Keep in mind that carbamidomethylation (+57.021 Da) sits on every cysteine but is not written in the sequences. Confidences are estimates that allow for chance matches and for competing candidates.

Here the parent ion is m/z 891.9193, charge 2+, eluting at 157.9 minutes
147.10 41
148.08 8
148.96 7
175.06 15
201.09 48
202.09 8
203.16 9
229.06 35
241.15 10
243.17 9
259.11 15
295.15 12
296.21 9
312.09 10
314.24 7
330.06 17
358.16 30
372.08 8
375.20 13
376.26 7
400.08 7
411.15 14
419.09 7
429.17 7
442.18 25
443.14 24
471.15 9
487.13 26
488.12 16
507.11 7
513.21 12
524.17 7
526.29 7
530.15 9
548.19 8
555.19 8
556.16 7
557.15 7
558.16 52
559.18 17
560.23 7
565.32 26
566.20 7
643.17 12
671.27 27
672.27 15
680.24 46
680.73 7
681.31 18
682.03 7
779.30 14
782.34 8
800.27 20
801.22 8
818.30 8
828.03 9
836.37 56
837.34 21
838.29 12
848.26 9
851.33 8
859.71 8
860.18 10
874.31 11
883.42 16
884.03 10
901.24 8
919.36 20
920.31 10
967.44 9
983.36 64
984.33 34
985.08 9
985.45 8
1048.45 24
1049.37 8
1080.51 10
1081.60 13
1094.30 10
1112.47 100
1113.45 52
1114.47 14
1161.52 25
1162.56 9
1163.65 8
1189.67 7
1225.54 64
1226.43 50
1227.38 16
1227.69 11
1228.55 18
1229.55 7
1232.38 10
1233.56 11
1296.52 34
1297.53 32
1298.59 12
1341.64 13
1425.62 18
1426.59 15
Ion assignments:
175.06 → y1+
375.20 → y3+
565.32 → y4+
680.24 → y5+
779.30 → y6+
836.37 → y7+
983.36 → y8+
1112.47 → y9+
1225.54 → y10+
1296.52 → y11+
1425.62 → y12+
229.06 → b2+
487.13 → b4+
558.16 → b5+
671.27 → b6+
800.27 → b7+
548.19 → y4-NH3+
818.30 → y7-H2O+
782.34 → b7-H2O+
201.09 → a2+
330.06 → a3+
530.15 → a5+
919.36 → a8+
358.16 → b3+ or y3-NH3+
559.18 → b5+ 13C
566.20 → y4+ 13C
672.27 → b6+ 13C
801.22 → b7+ 13C
837.34 → y7+ 13C
984.33 → y8+ 13C
1113.45 → y9+ 13C
1226.43 → y10+ 13C
1297.53 → y11+ 13C
1426.59 → y12+ 13C
Possible identities:
1) DLEEALEM[+15.9949]GVDW[+3.9949]SLR, probability 0.90
Elemental formula: C75H119N19O29S | Calculated monoisotopic mass: 1781.8142 Da | Intensity explained: 58% | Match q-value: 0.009

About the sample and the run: The sample comes from Mus musculus. Protease used: trypsin. Recorded with HCD fragmentation (instrument: Orbitrap Fusion Lumos). Low-resolution MS/MS; allow 0.5 m/z on fragment masses.